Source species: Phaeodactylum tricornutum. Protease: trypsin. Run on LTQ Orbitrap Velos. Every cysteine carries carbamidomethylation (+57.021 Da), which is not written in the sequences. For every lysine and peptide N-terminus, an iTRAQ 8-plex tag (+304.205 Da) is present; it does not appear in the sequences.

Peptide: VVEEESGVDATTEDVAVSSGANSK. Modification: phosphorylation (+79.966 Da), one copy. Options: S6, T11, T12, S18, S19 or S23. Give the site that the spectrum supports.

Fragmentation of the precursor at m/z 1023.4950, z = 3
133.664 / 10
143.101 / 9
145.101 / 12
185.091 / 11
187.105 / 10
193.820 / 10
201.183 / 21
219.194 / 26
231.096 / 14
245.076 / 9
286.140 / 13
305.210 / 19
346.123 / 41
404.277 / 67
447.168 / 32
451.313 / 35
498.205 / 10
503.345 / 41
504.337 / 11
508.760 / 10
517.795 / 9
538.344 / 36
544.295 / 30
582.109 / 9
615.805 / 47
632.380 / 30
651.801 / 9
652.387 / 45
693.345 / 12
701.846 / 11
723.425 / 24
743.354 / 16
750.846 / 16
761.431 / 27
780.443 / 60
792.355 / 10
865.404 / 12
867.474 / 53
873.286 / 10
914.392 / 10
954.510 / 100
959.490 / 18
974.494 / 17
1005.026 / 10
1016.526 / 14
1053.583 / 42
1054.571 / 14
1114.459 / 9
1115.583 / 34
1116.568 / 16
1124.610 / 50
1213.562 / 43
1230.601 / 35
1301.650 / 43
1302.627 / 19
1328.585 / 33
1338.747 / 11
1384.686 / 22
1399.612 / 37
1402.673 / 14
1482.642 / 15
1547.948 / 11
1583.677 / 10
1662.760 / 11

S6 is the modified position, so the peptide reads VVEEES[Phospho]GVDATTEDVAVSSGANSK. Placement on S6 fits b8 at 1213.562, b9 at 1328.585 and b10 at 1399.612; placement on T11 does not. With the modification on S6 there is a fit to b8 at 1213.562, b9 at 1328.585 and b10 at 1399.612; with it on T12 there is not. Supporting ion data: y7 at 954.510, y9 at 1124.610 and b8 at 1213.562. Fit: S6, not S18.

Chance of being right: 99%
Annotated peaks: 954.51 is y7, 404.28 is b1, 780.44 is y5, 867.47 is y6, 1124.61 is y9, 652.39 is y3, 1301.65 is b10-H3PO4, 1213.56 is b8, 1053.58 is y8, 503.35 is b2, 346.12 is TED internal, 1399.61 is b10, 538.34 is y2, 451.31 is y1, 1230.60 is b9-H3PO4, 1115.58 is b8-H3PO4, 1328.59 is b9, 447.17 is TTED internal, 632.38 is b3, 761.43 is b4, 723.43 is y4, 305.21 is whole tag, 959.49 is b6-H3PO4, 1482.64 is b11-H2O, 231.10 is TE internal, 1402.67 is b11-H3PO4, 187.11 is VS internal, 245.08 is ED internal